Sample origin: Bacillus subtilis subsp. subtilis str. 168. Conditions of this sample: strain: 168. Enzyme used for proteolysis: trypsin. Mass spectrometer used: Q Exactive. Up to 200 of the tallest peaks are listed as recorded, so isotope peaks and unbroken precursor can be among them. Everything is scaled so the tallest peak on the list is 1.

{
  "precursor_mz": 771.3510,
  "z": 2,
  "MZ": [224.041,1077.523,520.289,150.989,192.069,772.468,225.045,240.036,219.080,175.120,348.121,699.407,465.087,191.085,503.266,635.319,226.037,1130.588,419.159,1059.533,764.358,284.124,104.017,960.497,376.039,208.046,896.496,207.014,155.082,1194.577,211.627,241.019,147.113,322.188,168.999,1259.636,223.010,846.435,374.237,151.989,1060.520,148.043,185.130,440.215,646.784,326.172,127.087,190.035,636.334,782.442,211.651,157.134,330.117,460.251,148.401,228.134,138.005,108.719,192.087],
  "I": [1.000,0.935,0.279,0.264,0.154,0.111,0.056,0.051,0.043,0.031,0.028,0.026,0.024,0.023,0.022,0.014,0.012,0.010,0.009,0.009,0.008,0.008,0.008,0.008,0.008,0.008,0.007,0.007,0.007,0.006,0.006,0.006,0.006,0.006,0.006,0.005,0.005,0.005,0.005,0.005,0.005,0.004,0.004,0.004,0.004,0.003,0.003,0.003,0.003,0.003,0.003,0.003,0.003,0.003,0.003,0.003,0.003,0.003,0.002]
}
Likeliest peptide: M[Oxidation]AEAYNM[Oxidation]PVENIK
ID confidence: highly likely, 90%
Other possibilities: n/a
Modifications: oxidation on M1 and oxidation on M7
Chemical formula: C65H104N16O23S2
Bonds covered: 8 of 12
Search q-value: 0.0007
Residues whose order the peaks leave open: M1-A2, P8-E10, N11-I12
Ion assignments:
- 147.11: y1
- 155.08: b2-CH4SO
- 191.09: a2
- 192.09: a2 M+1
- 219.08: b2
- 284.12: b3-CH4SO
- 330.12: b3-H2O
- 348.12: b3
- 374.24: y3
- 419.16: b4
- 699.41: y6
- 782.44: y7-CH4SO
- 846.44: y7
- 960.50: y8
- 1130.59: y10-CH4SO
- 1194.58: y10